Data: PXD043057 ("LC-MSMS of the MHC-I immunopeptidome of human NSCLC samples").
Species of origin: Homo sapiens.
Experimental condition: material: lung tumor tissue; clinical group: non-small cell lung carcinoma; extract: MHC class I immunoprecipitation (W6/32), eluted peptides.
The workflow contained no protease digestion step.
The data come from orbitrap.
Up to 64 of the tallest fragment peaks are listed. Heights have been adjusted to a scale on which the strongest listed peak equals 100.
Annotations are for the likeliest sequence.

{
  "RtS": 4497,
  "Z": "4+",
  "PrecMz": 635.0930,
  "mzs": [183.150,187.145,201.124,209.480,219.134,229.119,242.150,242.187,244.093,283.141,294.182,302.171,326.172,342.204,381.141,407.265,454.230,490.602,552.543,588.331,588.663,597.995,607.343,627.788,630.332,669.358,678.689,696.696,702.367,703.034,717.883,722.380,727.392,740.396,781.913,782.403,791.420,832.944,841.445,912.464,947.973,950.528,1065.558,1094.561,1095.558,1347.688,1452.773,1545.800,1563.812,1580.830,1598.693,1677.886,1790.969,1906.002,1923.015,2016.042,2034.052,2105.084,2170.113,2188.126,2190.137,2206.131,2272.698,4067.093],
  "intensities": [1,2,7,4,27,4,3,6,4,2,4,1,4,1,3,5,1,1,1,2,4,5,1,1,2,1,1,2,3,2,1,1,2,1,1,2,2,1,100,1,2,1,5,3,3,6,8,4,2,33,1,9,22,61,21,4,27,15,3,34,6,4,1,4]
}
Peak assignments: 219.13 is y(2)+ +SL, 841.45 is b(6)+, 1452.77 is b(12)+, 1580.83 is b(13)+ +Q, 1677.89 is b(14)+ +P, 1790.97 is b(15)+ +L, 1906.00 is b(16)+ +D, 2034.05 is b(17)+ +Q, 678.69 is b(17)+++, 2105.08 is b(18)+ +A, 702.37 is b(18)+++, 2206.13 is b(19)+ +T, 201.12 is y(2)-H2O+, 717.88 is b(12)-H2O++, 1563.81 is b(13)-NH3+, 781.91 is b(13)-H2O++, 782.40 is b(13)-NH3++, 2016.04 is b(17)-H2O+, 2188.13 is b(19)-H2O+, 1094.56 is b(19)-H2O++, 229.12 is internal LD, 242.19 is internal KL, 244.09 is internal DQ, 302.17 is internal TIS, 326.17 is internal PLD, 454.23 is internal DQPL
Suggested sequence: RRHLYDPKLGTDQPLDQATISL [0.90]
Chemical formula: C111H181N33O35
Monoisotopic mass: 2536.3398 Da
Error: +1.2 ppm
Explained intensity: 77%
Cleavages seen: 10 of 21
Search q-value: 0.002